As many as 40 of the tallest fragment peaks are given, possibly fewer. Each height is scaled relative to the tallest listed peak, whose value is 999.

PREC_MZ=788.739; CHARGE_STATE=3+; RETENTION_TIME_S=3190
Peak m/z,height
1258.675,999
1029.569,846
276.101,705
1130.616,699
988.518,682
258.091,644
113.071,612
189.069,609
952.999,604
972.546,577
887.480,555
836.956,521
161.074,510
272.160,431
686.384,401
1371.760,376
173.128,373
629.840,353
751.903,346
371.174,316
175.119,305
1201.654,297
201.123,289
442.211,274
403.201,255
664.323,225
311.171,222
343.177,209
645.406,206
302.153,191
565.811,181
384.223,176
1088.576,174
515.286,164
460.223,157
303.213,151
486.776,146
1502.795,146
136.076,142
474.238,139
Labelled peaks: y1 +R 175.119, y2 +K 303.213, y5 +TQI 645.406, y8 +PTE 972.546, y8^2 486.776, y9 +G 1029.569, y9^2 515.286, y10 +T 1130.616, y10^2 565.811, y11 +A 1201.654, y12 +G 1258.675, y12^2 629.840, y13 +L 1371.760, y13^2 686.384, y14 +M 1502.795, y14^2 751.903, y16^2 +GL 836.956, y17^2 +T 887.480, y18^2 +M 952.999, y19^2 +A 988.518, y21^2 +SL 1088.576, b2 +GM 189.069, b3 +S 276.101, b5 +LA 460.223, b3-H2O 258.091, b4-H2O 371.174, b5-H2O 442.211, a2 161.074, int. SL-CO 173.128, int. SL 201.123, int. SLA 272.160, int. GLM 302.153, int. MSLA 403.201
Assignment: GMSLAMTGLMLGATGPTETQIKR
How sure: firm, 99%
Monoisotopic mass: 2363.2011 Da; Explained intensity: 89%; Protein match: Protein Z-dependent protease inhibitor (SERPINA10, Q9UK55); Location: 104-126; Taxon: Homo sapiens; Measured neutral mass: 2363.195 Da; Stretches of unproven order: G1-M2, G8-L9, P16-E18, T19-I21

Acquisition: Species: Homo sapiens. Fragmentation by HCD.